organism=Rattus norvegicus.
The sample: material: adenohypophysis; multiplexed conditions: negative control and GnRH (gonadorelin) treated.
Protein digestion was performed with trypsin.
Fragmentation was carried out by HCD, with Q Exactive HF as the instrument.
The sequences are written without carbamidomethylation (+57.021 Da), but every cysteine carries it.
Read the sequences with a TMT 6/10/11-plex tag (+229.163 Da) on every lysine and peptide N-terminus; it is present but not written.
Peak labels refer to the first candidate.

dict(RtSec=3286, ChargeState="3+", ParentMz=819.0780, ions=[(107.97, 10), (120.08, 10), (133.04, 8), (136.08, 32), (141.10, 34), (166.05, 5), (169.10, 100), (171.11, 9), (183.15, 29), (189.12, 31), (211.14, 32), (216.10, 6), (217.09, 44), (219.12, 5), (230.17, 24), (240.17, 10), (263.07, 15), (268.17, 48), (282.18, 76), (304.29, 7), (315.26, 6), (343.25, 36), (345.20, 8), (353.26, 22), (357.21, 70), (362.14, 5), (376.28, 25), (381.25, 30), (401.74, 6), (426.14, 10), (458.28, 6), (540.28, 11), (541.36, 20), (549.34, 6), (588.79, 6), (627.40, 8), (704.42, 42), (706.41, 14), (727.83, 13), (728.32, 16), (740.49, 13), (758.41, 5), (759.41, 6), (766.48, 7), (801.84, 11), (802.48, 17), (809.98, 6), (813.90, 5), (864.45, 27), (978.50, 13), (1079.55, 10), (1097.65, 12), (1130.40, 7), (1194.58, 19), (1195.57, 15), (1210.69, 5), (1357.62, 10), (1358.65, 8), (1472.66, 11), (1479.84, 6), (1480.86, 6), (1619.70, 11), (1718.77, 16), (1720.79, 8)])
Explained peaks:
- y2 +VA, 189.12
- y4 +PA, 357.21
- b1 +L, 343.25
- b3 +PT, 541.36
- b4 +Y, 704.42
- b5 +C, 864.45
- b6 +N, 978.50
- b7 +T, 1079.55
- b8 +D, 1194.58
- b9 +Y, 1357.62
- b10 +D, 1472.66
- b11 +M(ox), 1619.70
- b12 +V, 1718.77
- y2-H2O, 171.11
- a1, 315.26
- internal AVP, 268.17
- internal PLA, 282.18
- internal DM(ox)V, 362.14
- internal VPLA, 381.25
- internal YDM(ox), 426.14
- internal PLAVPA, 549.34
- immonium C(cam), 133.04
- immonium Y, 136.08
- whole tag, 230.17
Proposed sequence: LPTYCNTDYDM(ox)VPLAVPAVA
Confidence in the match: firm, 98%
Modified residues: oxidation on M11
Theoretical neutral mass: 2454.2014 Da
Measured neutral mass: 2454.212 Da
Order not fixed by the main ion series: P2-T3, P13-V16, P17-A18, V19-A20